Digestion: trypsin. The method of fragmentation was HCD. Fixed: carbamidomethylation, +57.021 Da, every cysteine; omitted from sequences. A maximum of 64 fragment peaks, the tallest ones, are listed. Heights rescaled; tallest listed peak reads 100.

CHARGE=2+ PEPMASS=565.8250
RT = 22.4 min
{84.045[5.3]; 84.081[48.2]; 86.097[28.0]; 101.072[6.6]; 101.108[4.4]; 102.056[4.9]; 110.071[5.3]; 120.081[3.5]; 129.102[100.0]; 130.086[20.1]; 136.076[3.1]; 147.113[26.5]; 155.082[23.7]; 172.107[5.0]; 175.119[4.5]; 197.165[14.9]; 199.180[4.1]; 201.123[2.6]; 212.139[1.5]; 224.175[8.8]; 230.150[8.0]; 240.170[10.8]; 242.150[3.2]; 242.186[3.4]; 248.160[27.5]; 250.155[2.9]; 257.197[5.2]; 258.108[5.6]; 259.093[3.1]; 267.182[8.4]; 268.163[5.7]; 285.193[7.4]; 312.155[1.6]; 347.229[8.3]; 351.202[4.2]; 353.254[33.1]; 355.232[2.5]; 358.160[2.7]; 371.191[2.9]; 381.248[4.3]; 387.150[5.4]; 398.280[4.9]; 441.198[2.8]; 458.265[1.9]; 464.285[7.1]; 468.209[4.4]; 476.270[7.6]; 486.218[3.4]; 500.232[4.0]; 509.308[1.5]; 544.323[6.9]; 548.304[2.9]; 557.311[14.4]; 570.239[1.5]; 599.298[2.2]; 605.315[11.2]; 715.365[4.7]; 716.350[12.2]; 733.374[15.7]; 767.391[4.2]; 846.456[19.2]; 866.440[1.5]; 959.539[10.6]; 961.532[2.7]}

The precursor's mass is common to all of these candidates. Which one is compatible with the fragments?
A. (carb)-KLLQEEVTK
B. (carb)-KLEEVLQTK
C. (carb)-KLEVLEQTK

A fits best.

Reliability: 0.99
Assignments:
ion	m/z
y1-H2O	129.102
immonium K-NH3	84.081
immonium L/I	86.097
y2	248.160
y1	147.113
y1-NH3	130.086
y7	846.456
y6	733.374
parent-NH3²⁺	557.311
y6-NH3	716.350
y5	605.315
y8	959.539
b2-H2O	267.182
y3	347.229
y2-H2O	230.150
y4	476.270
b2	285.193
immonium Q	101.072
b2-NH3	268.163
int QE	258.108
int QEE	387.150
immonium E-H2O	84.045
a2	257.197
b1	172.107
immonium E	102.056
b3	398.280
y6-H2O	715.365
immonium K	101.108
b3-NH3	381.248
b6-NH3	767.391
int LQEE	500.232
int QEEV	486.218
int LQ	242.150
int EE	259.093
int LQE	371.191
int EEV	358.160
int VT	201.123
int LLQ	355.232
y4-H2O	458.265
b4-NH3	509.308